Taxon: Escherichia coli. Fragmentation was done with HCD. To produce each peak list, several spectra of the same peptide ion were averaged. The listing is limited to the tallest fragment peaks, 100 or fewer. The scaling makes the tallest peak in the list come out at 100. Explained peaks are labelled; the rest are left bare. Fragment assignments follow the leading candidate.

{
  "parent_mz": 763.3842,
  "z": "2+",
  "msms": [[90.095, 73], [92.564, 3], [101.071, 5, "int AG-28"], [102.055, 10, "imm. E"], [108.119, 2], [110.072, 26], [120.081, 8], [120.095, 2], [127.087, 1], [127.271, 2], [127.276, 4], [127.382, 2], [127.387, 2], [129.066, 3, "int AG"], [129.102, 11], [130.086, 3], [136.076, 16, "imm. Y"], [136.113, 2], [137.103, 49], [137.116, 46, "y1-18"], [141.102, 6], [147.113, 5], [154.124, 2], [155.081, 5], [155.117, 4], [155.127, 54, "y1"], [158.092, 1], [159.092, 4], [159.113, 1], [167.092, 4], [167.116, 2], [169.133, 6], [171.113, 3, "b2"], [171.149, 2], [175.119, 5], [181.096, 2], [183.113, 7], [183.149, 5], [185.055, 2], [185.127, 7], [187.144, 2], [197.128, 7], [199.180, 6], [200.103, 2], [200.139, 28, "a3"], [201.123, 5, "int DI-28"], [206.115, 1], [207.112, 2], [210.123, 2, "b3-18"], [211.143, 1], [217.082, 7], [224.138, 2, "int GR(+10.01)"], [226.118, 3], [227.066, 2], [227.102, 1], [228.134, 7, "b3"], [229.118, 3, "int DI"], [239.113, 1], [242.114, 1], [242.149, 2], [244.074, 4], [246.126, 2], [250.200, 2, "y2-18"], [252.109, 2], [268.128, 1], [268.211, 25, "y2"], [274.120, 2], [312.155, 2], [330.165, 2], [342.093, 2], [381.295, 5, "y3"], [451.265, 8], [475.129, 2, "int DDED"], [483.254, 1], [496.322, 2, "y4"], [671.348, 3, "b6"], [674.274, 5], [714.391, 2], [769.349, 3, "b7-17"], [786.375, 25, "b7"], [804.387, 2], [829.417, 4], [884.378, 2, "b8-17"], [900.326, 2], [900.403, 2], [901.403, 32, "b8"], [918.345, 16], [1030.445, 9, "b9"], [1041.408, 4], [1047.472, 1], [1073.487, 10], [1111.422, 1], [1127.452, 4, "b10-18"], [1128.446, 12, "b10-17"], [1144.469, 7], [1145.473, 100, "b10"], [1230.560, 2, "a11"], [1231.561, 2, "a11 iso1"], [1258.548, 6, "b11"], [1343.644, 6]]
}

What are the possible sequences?
VAGR(+10.01)NYDDEDILK(+8.01), confident